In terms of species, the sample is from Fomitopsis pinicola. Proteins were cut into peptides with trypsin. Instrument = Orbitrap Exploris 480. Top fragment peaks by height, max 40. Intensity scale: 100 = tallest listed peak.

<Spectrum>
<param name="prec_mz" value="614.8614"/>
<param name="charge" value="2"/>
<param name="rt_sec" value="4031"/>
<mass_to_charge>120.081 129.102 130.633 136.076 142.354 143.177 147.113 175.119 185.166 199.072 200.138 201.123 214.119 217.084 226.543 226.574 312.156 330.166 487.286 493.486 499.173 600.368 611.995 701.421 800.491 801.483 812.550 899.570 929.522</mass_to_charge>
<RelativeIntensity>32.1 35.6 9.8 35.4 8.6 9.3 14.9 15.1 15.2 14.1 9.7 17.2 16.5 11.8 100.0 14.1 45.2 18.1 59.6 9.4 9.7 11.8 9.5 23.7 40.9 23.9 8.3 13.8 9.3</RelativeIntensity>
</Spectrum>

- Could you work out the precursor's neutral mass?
  1227.708 Da, calculated as (m/z − 1.00728) × 2.

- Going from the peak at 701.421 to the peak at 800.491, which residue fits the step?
  That is a gap of 99.070, so it matches valine (V) (residue mass 99.068).

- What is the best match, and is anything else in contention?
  {"DTLVVTLPGSVK": "99%"}

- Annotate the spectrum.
  y1-H2O 129.102, y1 147.113, b2-H2O 199.072, b2 217.084, b3-H2O 312.156, b3 330.166, y5 487.286, y6 600.368, y7 701.421, y8 800.491, y9 899.570